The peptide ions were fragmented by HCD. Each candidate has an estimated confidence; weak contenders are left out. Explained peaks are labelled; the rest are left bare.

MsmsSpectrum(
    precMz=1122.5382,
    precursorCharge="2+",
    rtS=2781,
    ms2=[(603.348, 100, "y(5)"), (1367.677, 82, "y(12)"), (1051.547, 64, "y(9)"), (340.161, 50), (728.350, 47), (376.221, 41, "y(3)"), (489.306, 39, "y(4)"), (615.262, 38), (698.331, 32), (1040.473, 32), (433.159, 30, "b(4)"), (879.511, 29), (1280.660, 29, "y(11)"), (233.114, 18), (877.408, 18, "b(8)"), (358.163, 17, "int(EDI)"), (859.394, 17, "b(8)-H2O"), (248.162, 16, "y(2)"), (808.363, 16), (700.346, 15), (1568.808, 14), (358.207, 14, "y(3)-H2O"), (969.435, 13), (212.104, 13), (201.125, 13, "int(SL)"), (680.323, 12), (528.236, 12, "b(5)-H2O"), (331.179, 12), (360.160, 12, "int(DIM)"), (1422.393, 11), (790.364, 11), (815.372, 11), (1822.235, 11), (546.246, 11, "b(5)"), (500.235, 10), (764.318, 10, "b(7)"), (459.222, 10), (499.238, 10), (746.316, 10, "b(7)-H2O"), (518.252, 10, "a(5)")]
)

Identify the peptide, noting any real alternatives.
#1 STEDIMSLSTQGDYINLQTK (99%)

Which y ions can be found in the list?
y2, y3, y4, y5, y9, y11 and y12.

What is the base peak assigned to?
m/z 603.348 is due to y(5), that is, the last 5 residues (NLQTK), charge 1+.

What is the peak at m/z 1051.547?
m/z 1051.547 is labelled y(9), which refers to the last 9 residues (GDYINLQTK), charge 1+.

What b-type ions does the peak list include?
b4, b5, b7 and b8.